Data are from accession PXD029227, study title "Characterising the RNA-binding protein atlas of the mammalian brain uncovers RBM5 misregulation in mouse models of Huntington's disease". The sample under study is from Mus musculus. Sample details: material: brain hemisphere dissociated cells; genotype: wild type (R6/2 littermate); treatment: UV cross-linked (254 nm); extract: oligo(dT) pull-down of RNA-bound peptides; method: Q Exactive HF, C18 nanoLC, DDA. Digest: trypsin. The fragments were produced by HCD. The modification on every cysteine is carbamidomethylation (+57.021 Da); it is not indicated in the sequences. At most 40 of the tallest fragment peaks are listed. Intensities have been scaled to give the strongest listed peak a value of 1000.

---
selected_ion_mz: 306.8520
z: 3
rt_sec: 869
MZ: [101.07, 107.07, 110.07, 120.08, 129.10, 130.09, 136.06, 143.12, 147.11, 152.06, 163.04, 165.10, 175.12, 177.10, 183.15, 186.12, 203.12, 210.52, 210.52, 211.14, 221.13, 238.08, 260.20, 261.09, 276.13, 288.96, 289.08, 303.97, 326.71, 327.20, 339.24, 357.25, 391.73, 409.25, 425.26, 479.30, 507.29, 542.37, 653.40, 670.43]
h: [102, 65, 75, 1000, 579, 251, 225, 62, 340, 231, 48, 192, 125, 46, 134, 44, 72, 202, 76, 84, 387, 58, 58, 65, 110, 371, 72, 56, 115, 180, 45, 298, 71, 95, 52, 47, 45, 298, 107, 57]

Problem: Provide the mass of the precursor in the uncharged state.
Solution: 917.534 Da, the result of (m/z minus 1.00728) times 3.

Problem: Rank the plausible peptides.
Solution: TFQGKPIK
Posterior probability: 0.99
Also possible: none

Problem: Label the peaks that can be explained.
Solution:
* 147.11 = y1
* 260.20 = y2
* 357.25 = y3
* 542.37 = y5
* 670.43 = y6
* 409.25 = y7^2
* 129.10 = y1-H2O
* 130.09 = y1-NH3
* 339.24 = y3-H2O
* 653.40 = y6-NH3
* 327.20 = y6-NH3^2
* 221.13 = a2
* 183.15 = internal PI-CO
* 186.12 = internal GK
* 211.14 = internal PI
* 276.13 = internal FQ
* 101.07 = imm. Q
* 120.08 = imm. F

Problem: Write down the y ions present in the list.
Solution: y1, y2, y3, y5, y6 and y7.

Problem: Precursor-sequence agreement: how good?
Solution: Computed m/z 306.8518, giving +0.8 ppm error.